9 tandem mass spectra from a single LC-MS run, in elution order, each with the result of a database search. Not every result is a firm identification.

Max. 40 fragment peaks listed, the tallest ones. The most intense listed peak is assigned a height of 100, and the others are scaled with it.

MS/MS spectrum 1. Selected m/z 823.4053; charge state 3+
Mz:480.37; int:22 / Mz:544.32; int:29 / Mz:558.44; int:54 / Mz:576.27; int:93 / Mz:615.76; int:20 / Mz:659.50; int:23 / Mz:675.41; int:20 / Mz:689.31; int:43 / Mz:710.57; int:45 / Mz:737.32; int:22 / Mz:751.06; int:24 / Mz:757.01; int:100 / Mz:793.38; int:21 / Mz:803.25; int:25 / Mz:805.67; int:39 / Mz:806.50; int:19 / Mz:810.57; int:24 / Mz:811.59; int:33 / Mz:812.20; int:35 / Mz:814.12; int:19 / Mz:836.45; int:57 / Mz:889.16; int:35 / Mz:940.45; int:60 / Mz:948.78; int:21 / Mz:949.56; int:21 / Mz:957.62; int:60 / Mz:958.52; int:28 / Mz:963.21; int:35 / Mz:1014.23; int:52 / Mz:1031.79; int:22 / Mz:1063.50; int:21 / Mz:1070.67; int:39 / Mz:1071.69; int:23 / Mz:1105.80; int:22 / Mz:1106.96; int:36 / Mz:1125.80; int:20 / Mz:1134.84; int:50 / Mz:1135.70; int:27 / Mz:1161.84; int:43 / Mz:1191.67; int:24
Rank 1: SIGALLHC(+57.02)VAESN(+0.98)GVHYDHFLK [high, 90%]
Ion assignments: 757.01 [y20+++], 576.27 [b11++], 957.62 [y16++], 558.44 [y9++], 1014.23 [y17++], 1134.84 [y20++], 1161.84 [b21++], 1070.67 [y18++], 963.21 [b18++], 889.16 [y15++], 544.32 [y4], 659.50 [y5 or y11++], 1031.79 [b19++], 737.32 [b20+++], 480.37 [y7++], 615.76 [y10++]

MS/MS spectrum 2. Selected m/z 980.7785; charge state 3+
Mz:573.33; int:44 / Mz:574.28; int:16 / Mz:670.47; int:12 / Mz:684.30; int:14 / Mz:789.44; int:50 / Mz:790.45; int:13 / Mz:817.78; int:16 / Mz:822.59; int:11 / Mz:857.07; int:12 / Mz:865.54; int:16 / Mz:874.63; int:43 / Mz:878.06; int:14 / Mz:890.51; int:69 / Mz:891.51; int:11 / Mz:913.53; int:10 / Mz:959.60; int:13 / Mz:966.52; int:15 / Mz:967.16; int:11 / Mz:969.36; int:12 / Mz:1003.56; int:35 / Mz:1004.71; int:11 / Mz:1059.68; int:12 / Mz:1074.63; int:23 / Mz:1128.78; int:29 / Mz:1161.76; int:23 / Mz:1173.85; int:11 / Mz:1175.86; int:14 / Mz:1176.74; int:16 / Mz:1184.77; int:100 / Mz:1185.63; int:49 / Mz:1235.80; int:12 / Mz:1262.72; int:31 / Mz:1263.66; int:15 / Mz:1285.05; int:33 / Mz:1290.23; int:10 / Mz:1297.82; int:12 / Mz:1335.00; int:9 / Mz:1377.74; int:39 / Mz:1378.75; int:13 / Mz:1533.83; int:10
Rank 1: WWVNEEHEFVHQYAFVEDPEVTK plus a sodium ion in place of a proton (+21.982 Da), site not determined [low, 40%]
Ion assignments: 1184.77 [b18++], 573.33 [y5], 1377.74 [y22++], 1003.56 [b7], 1285.05 [y21++], 574.28 [y5 isotope], 1175.86 [b18-H2O++], 670.47 [y6-H2O], 857.07 [y21+++], 1297.82 [y11 or b20++], 1004.71 [b7 isotope]

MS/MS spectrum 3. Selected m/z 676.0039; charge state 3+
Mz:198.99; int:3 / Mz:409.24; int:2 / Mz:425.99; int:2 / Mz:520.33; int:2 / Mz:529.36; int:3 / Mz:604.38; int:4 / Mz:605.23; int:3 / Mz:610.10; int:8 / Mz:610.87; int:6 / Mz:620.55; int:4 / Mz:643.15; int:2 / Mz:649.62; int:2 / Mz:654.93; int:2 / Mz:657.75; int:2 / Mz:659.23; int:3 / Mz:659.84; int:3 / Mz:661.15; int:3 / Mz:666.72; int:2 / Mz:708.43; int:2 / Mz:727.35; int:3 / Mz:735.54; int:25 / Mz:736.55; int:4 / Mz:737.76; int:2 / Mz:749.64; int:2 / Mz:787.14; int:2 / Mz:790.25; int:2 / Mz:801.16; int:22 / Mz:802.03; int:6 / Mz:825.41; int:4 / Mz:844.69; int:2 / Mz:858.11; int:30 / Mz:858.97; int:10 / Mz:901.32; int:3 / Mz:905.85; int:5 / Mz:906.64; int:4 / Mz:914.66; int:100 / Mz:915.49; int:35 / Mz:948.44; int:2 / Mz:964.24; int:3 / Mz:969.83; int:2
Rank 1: VVLNMN(+0.98)DAEIREYLMSK [moderate, 65%]
Ion assignments: 914.66 [y15++], 858.11 [y14++], 735.54 [y12++], 801.16 [y13++], 610.10 [y15+++], 964.24 [y16++], 198.99 [b2], 529.36 [a5], 520.33 [y8++], 643.15 [y16+++]

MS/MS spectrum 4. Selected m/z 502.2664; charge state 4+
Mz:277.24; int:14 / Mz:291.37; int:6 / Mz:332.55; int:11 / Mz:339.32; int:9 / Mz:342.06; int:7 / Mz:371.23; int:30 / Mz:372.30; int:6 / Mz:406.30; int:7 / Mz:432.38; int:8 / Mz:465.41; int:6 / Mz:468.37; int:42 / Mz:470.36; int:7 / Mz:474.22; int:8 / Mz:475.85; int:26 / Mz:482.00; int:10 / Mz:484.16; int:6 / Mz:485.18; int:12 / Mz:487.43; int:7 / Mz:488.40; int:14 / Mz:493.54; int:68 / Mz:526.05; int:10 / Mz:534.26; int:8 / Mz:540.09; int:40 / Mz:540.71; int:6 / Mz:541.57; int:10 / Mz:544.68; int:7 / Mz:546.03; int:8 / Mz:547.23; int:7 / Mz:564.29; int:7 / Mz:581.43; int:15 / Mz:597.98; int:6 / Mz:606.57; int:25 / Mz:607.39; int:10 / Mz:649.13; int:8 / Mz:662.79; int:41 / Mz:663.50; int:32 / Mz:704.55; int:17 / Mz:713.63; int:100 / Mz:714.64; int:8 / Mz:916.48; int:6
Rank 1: RVDPLTLTAVEVEIDGIK + a calcium ion in place of two protons (+37.947 Da) (site open) [low, 40%]
Ion assignments: 713.63 [y13++], 468.37 [b4], 662.79 [y12++], 371.23 [b3], 606.57 [y11++], 704.55 [y13-H2O++], 581.43 [b5], 432.38 [y4], 564.29 [b5-NH3], 372.30 [b3 isotope], 291.37 [b5++]

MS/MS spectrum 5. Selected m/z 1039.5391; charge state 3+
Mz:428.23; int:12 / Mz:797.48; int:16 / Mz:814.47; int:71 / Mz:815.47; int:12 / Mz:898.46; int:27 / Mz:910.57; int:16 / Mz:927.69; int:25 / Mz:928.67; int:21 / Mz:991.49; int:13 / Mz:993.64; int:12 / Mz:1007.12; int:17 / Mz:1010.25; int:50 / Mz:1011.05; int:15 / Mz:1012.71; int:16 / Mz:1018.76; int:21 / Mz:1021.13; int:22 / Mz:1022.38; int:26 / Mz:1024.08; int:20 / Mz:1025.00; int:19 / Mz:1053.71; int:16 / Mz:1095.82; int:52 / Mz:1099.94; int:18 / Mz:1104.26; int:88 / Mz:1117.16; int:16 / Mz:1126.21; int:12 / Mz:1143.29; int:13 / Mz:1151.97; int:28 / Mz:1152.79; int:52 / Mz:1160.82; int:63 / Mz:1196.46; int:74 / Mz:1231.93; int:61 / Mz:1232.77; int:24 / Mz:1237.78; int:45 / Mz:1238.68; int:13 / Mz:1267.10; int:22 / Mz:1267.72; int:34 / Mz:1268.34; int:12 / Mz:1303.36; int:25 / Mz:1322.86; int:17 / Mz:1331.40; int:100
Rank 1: LAGDVGAAAAITSGQSVVDSSPNVIPSIIQEK, carrying a sodium ion in place of a proton (+21.982 Da) at an undetermined site [low, 40%]
Ion assignments: 1331.40 [y27++], 1104.26 [y21++], 1196.46 [y23++], 814.47 [y7], 1160.82 [y22++], 1231.93 [y24++], 1095.82 [b24++], 1010.25 [y19++], 1237.78 [y11], 927.69 [y8], 1267.10 [y25++], 797.48 [b10], 910.57 [b11], 1053.71 [y20++], 1143.29 [b25-H2O++], 1238.68 [y11 isotope], 993.64 [b12-H2O], 815.47 [y7 isotope], 428.23 [a5]

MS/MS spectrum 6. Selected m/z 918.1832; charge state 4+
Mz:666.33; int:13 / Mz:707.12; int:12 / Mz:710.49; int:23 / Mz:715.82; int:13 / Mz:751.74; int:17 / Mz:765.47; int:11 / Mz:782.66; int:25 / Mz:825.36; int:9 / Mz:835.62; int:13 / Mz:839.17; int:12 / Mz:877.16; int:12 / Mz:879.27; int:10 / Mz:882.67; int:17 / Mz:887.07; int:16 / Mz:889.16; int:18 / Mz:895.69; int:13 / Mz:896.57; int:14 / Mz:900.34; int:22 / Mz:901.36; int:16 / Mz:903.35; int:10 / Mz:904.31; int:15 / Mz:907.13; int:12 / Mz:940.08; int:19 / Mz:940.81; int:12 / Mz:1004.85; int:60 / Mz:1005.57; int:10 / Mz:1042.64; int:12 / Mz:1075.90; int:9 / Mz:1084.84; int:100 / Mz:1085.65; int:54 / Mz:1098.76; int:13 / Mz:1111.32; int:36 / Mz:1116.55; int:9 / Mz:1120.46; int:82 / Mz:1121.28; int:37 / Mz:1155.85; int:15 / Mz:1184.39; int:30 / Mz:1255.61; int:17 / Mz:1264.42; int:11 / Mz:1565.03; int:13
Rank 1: TVHIGWAFETC(+57.02)GAAC(+57.02)EDSLPLALAC(+57.02)EVPGPFHR picked at isotope +1 [high, 90%]
Ion assignments: 1084.84 [y19++], 1120.46 [y20++], 1004.85 [y18++], 1111.32 [y30+++ or y20-H2O++], 1184.39 [y22++], 782.66 [y14++], 710.49 [y6], 940.08 [y17++], 882.67 [y16++], 751.74 [b14++], 887.07 [b16-H2O++], 1155.85 [y21++], 1098.76 [y9], 715.82 [b13++], 666.33 [a6], 839.17 [y15++], 1264.42 [y23++], 765.47 [b7]

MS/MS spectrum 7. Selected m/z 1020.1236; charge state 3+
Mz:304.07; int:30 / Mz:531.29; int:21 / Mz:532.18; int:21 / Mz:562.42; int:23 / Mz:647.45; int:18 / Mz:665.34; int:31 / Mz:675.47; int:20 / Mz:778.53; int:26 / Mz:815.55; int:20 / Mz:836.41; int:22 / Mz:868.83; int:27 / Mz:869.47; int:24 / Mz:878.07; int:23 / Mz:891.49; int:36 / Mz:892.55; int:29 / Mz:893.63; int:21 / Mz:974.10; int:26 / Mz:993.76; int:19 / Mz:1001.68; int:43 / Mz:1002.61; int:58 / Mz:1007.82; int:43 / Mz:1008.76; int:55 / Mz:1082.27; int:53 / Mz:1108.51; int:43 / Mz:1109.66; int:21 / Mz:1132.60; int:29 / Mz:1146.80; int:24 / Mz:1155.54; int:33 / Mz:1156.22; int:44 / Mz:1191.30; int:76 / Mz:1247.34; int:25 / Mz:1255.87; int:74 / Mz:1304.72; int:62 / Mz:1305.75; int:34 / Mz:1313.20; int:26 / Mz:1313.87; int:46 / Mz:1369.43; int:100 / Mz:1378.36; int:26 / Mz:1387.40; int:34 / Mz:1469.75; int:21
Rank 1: QGTFDEAFTNYITEDPVTNDIFVDER plus a sodium ion in place of a proton (+21.982 Da), site not determined [high, 90%]
Ion assignments: 1369.43 [b24-H2O++ or b12-H2O], 1191.30 [y20++], 1255.87 [y21++], 1304.72 [y11], 1082.27 [y18++], 1108.51 [y9], 1305.75 [y11 isotope], 1155.54 [y19++], 665.34 [y5], 304.07 [y2], 868.83 [b15-H2O++], 1378.36 [b24++], 778.53 [y6], 1313.20 [y22++], 1146.80 [y19-H2O++], 878.07 [b15++], 836.41 [y14++], 531.29 [b5-H2O], 1109.66 [y9 isotope], 647.45 [y5-H2O]

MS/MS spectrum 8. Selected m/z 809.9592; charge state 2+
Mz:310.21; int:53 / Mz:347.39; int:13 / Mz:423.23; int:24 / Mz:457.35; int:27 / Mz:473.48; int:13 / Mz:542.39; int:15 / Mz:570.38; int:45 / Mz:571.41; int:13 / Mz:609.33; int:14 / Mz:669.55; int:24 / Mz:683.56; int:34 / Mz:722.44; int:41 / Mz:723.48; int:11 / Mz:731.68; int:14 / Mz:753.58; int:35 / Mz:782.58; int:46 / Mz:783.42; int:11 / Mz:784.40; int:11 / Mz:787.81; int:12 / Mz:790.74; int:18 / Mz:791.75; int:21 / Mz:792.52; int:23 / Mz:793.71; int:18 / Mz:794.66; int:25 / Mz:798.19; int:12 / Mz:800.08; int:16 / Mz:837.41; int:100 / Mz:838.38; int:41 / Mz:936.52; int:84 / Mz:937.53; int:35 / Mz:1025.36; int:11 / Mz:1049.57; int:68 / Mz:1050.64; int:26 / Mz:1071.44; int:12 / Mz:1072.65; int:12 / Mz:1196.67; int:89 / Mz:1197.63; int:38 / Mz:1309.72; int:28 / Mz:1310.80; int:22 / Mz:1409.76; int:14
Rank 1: IPVIFLVN(+0.98)LFDEAK [very high, 98%]
Ion assignments: 837.41 [y7], 1196.67 [y10], 936.52 [y8], 1049.57 [y9], 310.21 [b3], 782.58 [b7], 570.38 [b5], 722.44 [y6], 838.38 [y7 isotope], 1197.63 [y10 isotope], 753.58 [y13++], 937.53 [y8 isotope], 683.56 [b6], 1309.72 [y11], 1050.64 [y9 isotope], 423.23 [b4], 1310.80 [y11 isotope], 542.39 [a5], 609.33 [y5], 571.41 [b5 isotope], 347.39 [y3], 723.48 [y6 isotope], 783.42 [b7 isotope]

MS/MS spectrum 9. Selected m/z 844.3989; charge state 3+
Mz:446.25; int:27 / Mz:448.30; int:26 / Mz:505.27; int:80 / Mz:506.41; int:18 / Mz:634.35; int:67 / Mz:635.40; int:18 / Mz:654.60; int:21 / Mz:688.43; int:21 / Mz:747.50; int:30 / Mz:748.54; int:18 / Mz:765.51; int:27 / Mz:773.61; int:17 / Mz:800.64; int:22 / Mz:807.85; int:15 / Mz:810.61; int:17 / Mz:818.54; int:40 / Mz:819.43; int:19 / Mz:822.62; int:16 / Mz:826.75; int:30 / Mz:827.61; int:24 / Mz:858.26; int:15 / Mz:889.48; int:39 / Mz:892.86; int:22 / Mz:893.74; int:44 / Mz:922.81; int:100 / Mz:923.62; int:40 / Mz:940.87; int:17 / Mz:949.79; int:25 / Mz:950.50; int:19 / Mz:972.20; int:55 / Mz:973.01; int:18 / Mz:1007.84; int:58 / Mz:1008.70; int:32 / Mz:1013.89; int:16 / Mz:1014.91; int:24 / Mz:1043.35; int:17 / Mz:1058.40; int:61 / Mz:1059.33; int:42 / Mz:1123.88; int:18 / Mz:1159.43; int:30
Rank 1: DVAMTAVFNQFPDALAALEGSEGR, carrying a sodium ion in place of a proton (+21.982 Da) at an undetermined site [high, 90%]
Ion assignments: 922.81 [y17++], 505.27 [y5], 634.35 [y6], 1058.40 [y20++], 1007.84 [y19++], 972.20 [y18++], 818.54 [y8], 889.48 [y9], 1159.43 [y22++], 747.50 [y7], 765.51 [b14++], 448.30 [y4], 949.79 [b18++], 892.86 [b17++], 688.43 [b7], 654.60 [y13++], 819.43 [y8 isotope], 506.41 [y5 isotope], 635.40 [y6 isotope], 748.54 [y7 isotope], 1123.88 [y21++]

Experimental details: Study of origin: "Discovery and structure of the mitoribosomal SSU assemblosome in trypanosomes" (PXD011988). Source species: Trypanosoma brucei brucei TREU927. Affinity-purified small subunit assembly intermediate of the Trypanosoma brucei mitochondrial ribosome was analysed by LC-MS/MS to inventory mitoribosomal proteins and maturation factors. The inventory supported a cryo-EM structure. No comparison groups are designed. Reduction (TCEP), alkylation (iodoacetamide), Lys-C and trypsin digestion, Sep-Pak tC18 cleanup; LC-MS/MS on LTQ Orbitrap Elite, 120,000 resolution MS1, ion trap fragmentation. Experimental condition: strain: TREU927; material: affinity-purified mitoribosomal small subunit assembly intermediate. Proteins were proteolysed with trypsin. Mass spectrometer: LTQ Orbitrap Elite. Fragments were measured at unit resolution, so match them within 0.5 m/z.